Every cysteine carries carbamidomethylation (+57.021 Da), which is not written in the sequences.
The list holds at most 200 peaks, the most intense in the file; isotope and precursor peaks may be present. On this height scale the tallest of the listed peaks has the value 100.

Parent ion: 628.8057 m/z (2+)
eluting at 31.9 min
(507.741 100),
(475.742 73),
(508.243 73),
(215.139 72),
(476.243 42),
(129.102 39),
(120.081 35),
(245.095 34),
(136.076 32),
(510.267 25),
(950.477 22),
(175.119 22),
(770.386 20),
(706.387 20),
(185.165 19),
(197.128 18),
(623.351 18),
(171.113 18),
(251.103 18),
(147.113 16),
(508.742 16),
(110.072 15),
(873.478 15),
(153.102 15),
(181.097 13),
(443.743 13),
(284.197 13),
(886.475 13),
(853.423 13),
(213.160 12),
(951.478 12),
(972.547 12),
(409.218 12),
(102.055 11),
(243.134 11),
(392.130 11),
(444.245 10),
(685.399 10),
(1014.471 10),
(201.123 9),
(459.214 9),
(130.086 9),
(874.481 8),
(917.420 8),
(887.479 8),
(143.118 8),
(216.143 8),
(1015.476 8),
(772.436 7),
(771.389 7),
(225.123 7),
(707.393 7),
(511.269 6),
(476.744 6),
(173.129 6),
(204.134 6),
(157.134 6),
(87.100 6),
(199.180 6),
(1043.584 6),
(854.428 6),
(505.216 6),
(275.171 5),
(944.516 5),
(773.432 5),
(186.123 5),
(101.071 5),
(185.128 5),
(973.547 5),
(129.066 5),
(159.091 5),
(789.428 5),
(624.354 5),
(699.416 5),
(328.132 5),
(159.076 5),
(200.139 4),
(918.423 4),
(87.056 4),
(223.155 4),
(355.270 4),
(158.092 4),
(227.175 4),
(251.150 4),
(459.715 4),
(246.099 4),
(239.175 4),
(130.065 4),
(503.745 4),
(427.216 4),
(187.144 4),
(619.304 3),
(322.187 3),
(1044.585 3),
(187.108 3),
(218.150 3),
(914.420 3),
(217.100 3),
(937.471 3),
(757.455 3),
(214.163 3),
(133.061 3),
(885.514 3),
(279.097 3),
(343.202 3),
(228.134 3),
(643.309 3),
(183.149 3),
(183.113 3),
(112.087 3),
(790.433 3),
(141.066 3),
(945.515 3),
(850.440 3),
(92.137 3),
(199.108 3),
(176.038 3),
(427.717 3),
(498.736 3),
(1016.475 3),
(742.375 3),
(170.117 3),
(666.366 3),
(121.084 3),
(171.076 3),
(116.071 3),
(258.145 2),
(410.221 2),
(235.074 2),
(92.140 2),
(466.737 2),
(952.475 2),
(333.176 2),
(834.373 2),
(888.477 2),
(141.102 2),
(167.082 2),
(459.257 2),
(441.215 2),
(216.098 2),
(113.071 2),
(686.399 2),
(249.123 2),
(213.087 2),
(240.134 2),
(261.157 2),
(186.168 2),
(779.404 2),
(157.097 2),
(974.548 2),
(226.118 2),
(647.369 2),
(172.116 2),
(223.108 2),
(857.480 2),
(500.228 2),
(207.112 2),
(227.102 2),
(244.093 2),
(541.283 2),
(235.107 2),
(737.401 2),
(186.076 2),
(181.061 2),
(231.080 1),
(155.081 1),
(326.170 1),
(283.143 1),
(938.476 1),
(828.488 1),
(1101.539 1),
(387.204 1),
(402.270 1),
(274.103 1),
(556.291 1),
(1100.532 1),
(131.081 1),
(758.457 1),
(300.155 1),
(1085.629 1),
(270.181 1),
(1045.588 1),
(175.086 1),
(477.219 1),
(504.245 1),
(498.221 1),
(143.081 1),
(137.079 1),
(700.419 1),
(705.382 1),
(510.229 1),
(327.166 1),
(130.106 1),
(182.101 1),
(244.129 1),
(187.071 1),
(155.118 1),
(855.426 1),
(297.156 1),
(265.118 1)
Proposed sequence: ELPM[+15.9949]M[+15.9949]ITSFR - near certain
Modified residues: oxidation on M4 and oxidation on M5; Molecular formula: C54H89N13O17S2; Explained intensity: 49%; Bond coverage: 8 of 9; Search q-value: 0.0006; From protein: Oligopeptide transporter, OPT family (COPRO5265_1262, B5Y9W7); Location: 303-312; Species: Coprothermobacter proteolyticus; Observed mass: 1255.597 Da
Peak labels: 175.119 y1, 322.187 y2, 409.218 y3, 510.267 y4, 623.351 y5, 770.386 y6, 917.420 y7, 459.214 y7++, 1014.471 y8, 507.741 y8++, 243.134 b2, 158.092 y1-NH3, 706.387 y6-CH4SO, 853.423 y7-CH4SO, 427.216 y7-CH4SO++, 950.477 y8-CH4SO, 475.742 y8-CH4SO++, 498.736 y8-H2O++, 225.123 b2-H2O, 102.055 a1, 215.139 a2, 392.130 internal PM[+15.9949]M[+15.9949], 505.216 internal LPM[+15.9949]M[+15.9949], 112.087 imm R-NH3, 120.081 imm F, 121.084 imm F isotope, 216.143 a2 isotope, 410.221 y3 isotope, 427.717 y7-CH4SO++ isotope, 459.715 y7++ isotope, 476.243 y8-CH4SO++ isotope, 476.744 y8-CH4SO++ 2nd isotope, 508.243 y8++ isotope, 508.742 y8++ 2nd isotope, 511.269 y4 isotope, 624.354 y5 isotope, 707.393 y6-CH4SO isotope, 771.389 y6 isotope, 854.428 y7-CH4SO isotope, 855.426 y7-CH4SO 2nd isotope, 918.423 y7 isotope, 951.478 y8-CH4SO isotope, 952.475 y8-CH4SO 2nd isotope
Apparently also in the isolation window: ELTGDVYFGEK, 2+, precursor 629.31. Ions: 147.113 y1, 333.176 y3, 643.309 y5, 742.375 y6, 914.420 y8, 1015.476 y9

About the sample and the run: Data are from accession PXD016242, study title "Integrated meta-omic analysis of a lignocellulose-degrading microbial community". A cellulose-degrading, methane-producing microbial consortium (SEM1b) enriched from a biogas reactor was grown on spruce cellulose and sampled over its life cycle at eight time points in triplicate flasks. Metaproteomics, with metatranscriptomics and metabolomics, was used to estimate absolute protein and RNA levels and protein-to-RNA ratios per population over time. Sample details: organism: SEM1b microbial consortium (Ruminiclostridium thermocellum, Coprothermobacter proteolyticus, Methanothermobacter thermautotrophicus and others); material: cells from culture; medium: spruce cellulose medium; time: 23 h. Peptides were generated by digestion with trypsin. Measured on Q Exactive (HCD).